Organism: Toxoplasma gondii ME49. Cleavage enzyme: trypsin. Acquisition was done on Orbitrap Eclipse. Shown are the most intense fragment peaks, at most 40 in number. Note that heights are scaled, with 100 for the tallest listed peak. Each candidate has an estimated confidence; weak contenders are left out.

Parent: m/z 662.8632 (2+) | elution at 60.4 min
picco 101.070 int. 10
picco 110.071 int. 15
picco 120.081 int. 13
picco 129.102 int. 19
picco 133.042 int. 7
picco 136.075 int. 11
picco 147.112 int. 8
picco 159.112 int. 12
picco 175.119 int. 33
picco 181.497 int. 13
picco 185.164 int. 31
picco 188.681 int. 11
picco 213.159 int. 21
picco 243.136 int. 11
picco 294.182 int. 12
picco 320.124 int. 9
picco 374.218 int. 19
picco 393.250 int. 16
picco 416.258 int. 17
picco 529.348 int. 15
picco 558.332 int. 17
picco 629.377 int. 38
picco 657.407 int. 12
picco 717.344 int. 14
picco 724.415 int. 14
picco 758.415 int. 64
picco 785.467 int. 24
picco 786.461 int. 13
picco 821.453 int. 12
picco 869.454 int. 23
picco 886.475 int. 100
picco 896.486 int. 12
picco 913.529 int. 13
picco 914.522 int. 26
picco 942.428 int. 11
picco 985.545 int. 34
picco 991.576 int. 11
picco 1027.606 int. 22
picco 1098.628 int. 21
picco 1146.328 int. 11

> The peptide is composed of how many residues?
Length: 13 residues.

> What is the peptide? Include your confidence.
EPLVQEAALAAGR [confident, 99%]

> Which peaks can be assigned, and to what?
| m/z | ion |
|---|---|
| 101.070 | immonium Q |
| 175.119 | y1 |
| 185.164 | internal LV-CO |
| 213.159 | internal LV |
| 374.218 | y4 |
| 558.332 | y6 |
| 629.377 | y7 |
| 758.415 | y8 |
| 869.454 | y9-NH3 |
| 886.475 | y9 |
| 985.545 | y10 |
| 1098.628 | y11 |
Looks chimeric with: GNKELTSTQIQQQLGLAR, 3+, precursor 662.36. Ions: y5 529.348, y6 657.407, y7 785.467, y8 913.529